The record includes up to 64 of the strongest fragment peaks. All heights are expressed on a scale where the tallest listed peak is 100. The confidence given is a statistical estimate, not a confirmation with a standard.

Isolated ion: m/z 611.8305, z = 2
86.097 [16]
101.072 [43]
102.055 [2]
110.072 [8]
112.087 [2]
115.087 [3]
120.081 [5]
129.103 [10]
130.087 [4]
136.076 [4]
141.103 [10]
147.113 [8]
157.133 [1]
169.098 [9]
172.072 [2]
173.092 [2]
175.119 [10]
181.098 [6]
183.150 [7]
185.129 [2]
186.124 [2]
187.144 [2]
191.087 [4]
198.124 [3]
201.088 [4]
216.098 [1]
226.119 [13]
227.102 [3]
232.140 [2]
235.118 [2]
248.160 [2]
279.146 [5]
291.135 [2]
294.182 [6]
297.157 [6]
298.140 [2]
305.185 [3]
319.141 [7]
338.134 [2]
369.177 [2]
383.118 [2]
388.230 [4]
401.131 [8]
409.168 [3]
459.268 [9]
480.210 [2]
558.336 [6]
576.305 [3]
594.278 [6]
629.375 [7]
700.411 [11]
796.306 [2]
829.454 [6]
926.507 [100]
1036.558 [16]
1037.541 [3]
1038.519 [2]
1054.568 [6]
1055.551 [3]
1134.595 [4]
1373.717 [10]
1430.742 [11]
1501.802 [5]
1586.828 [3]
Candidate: APQPEAAVAGVGR (99%)
Monoisotopic mass: 1221.6466 Da
Precursor mass error: -0.1 ppm
Intensity explained: 63%
Cleavages seen: 10 of 12
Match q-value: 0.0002
Protein: Cholestanetriol 26-monooxygenase (vdh1, A0ABY3YRP2)
Position in protein: 433-445
Protein's organism: Streptomyces rimosus
Precursor neutral mass: 1221.646 Da
Matched peaks:
86.097 [16] "n/a"
101.072 [43] "immonium Q"
102.055 [2] "immonium E"
110.072 [8] "n/a"
112.087 [2] "immonium R-NH3"
115.087 [3] "n/a"
120.081 [5] "n/a"
129.103 [10] "n/a"
130.087 [4] "n/a"
136.076 [4] "n/a"
141.103 [10] "a2"
147.113 [8] "n/a"
157.133 [1] "n/a"
169.098 [9] "b2"
172.072 [2] "n/a"
173.092 [2] "internal-EA-CO"
175.119 [10] "y1"
181.098 [6] "n/a"
183.150 [7] "n/a"
185.129 [2] "n/a"
186.124 [2] "n/a"
187.144 [2] "n/a"
191.087 [4] "n/a"
198.124 [3] "internal-PQ-CO"
201.088 [4] "internal-EA"
216.098 [1] "n/a"
226.119 [13] "internal-PQ"
227.102 [3] "internal-PE"
232.140 [2] "y2"
235.118 [2] "n/a"
248.160 [2] "n/a"
279.146 [5] "b3-H2O"
291.135 [2] "n/a"
294.182 [6] "n/a"
297.157 [6] "b3"
298.140 [2] "internal-PEA"
305.185 [3] "n/a"
319.141 [7] "n/a"
338.134 [2] "n/a"
369.177 [2] "internal-PEAA"
383.118 [2] "n/a"
388.230 [4] "y4"
401.131 [8] "n/a"
409.168 [3] "n/a"
459.268 [9] "y5"
480.210 [2] "n/a"
558.336 [6] "y6"
576.305 [3] "n/a"
594.278 [6] "n/a"
629.375 [7] "y7"
700.411 [11] "y8"
796.306 [2] "n/a"
829.454 [6] "y9"
926.507 [100] "y10"
1036.558 [16] "y11-H2O"
1037.541 [3] "y11-NH3"
1038.519 [2] "n/a"
1054.568 [6] "y11"
1055.551 [3] "n/a"
1134.595 [4] "y12-NH3"
1373.717 [10] "n/a"
1430.742 [11] "n/a"
1501.802 [5] "n/a"
1586.828 [3] "n/a"

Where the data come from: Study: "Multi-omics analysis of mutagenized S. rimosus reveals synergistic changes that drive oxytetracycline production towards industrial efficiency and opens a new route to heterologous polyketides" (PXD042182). Organism(s): Streptomyces rimosus subsp. rimosus. Sample conditions: material: cells. Proteolysis: trypsin. MS used: Q Exactive HF. Fragment peaks have been charge-reduced to 1+ wherever their charge could be determined.